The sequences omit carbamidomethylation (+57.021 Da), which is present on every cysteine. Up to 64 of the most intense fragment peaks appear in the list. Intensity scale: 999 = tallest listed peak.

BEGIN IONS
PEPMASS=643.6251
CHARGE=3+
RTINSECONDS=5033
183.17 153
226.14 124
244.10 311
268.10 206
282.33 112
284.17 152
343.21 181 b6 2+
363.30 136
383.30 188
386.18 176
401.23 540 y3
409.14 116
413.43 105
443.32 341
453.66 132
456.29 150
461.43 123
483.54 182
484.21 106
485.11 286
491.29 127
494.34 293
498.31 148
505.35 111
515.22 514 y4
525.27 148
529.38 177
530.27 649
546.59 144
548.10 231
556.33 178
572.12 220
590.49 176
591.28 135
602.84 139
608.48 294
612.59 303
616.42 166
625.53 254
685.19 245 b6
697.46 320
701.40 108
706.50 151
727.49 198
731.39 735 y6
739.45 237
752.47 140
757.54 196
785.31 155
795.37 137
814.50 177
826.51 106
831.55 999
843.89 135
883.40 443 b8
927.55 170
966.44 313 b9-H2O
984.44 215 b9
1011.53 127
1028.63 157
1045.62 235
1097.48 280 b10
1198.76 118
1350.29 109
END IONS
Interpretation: HDDDSDVVTLTSENPER (0.99)
Modifications: none; Chemical formula: C77H121N23O35; Precursor mass error: +7.2 ppm; Residues the ladder does not order: H1-D6, S12-E13, P15-R17

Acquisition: Species of origin: Leishmania donovani. Recorded for this sample: strain: HU3; material: promastigote cells; time: mid-logarithmic growth phase; medium: RPMI with 10% fetal bovine serum and hemin. Peptides were generated by digestion with trypsin. Acquisition instrument: LTQ Orbitrap Velos. Low-resolution MS/MS; allow 0.5 m/z on fragment masses.